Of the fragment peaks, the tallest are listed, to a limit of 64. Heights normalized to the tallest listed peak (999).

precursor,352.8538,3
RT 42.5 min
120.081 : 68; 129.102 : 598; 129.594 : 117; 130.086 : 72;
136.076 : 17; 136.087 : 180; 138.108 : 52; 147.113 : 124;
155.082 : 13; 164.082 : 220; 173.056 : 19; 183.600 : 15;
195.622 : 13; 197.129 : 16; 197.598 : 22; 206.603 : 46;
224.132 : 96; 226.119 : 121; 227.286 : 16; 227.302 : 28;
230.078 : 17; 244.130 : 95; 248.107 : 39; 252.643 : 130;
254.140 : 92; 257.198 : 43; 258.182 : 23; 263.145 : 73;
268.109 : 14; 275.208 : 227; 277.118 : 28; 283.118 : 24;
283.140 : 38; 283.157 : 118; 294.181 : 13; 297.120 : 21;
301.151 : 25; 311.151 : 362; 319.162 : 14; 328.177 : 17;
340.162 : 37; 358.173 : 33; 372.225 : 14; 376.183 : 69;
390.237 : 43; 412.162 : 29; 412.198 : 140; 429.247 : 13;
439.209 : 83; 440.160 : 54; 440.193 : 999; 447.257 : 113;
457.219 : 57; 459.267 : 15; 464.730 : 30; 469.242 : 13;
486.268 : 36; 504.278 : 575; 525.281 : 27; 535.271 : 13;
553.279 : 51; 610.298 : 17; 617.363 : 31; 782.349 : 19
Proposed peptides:
1. (+26)-HFEIGGDKK 90%
Modified residues: an acetaldehyde adduct on the N-terminus | Precursor error: -0.4 ppm | Matched intensity: 82% | Protein: Large ribosomal subunit protein eL42z/eL42y (RPL36AA, O23290) | Position in protein: 90-98 | Taxon: Arabidopsis thaliana
Annotation:
imm. F	120.081
y1-H2O	129.102
y2-NH3++	129.594
y1-NH3	130.086
a1	136.087
y2++	138.108
y1	147.113
b1	164.082
int. GD	173.056
y3++	195.622
y4++	224.132
int. GGD	230.078
y5-NH3++	244.130
y5++	252.643
y2-H2O	257.198
y2-NH3	258.182
y2	275.208
int. FE	277.118
a2	283.157
int. GDK	301.151
b2	311.151
int. GGDK	358.173
y3-H2O	372.225
y3	390.237
a3	412.198
y4-H2O	429.247
b3	440.193
y4	447.257
y5-H2O	486.268
y5	504.278
a4	525.281
b4-H2O	535.271
b4	553.279
b5	610.298
y6	617.363
b7	782.349

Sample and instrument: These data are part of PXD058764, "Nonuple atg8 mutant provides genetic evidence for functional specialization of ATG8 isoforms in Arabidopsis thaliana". Sample source (organism): Arabidopsis thaliana. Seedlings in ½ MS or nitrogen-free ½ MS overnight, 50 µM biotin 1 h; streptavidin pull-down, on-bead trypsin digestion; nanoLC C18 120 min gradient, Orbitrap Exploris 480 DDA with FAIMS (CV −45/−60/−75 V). Recorded for this sample: strain: Col-0; material: seedlings, 7-day-old; extract: streptavidin pull-down of biotinylated proteins, on-bead trypsin digest. Peptides were generated by digestion with trypsin. Precursors were fragmented using HCD; instrument: Orbitrap Exploris 480.